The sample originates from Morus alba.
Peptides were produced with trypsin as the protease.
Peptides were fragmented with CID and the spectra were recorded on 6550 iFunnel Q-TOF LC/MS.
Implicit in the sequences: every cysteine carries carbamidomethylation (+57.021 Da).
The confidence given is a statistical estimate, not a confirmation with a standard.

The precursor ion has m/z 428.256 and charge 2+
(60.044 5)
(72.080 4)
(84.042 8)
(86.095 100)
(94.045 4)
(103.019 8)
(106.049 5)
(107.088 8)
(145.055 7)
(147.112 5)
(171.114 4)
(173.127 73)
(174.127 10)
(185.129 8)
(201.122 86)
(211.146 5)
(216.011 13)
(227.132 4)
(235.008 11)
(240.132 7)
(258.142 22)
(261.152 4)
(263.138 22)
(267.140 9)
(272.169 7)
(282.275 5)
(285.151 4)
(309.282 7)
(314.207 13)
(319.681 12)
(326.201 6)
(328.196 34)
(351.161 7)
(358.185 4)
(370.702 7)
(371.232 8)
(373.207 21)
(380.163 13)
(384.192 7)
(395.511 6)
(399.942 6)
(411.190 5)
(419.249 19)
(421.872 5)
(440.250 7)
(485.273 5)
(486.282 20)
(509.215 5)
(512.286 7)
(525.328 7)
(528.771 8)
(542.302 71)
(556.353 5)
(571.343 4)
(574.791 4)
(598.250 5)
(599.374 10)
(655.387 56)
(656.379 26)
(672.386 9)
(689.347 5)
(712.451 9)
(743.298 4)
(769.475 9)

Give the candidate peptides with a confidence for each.
SLIGNVPR
Reliability: 95%

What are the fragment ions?
* 86.095 = L/I immonium
* 201.122 = b2
* 173.127 = a2
* 542.302 = y5
* 655.387 = y6
* 328.196 = y6^2+
* 263.138 = y5-17^2+
* 419.249 = parent-18^2+
* 314.207 = b3
* 319.681 = y6-17^2+
* 371.232 = b4
* 272.169 = y2
* 60.044 = a1
* 485.273 = b5
* 171.114 = int IG
* 72.080 = V immonium

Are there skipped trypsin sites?
No, none.

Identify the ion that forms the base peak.
The ion L/I immonium accounts for m/z 86.095: the immonium ion of leucine or isoleucine.

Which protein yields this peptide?
Band 7 domain-containing protein (L484_001583, W9QC73, Morus notabilis), residues 397 to 404.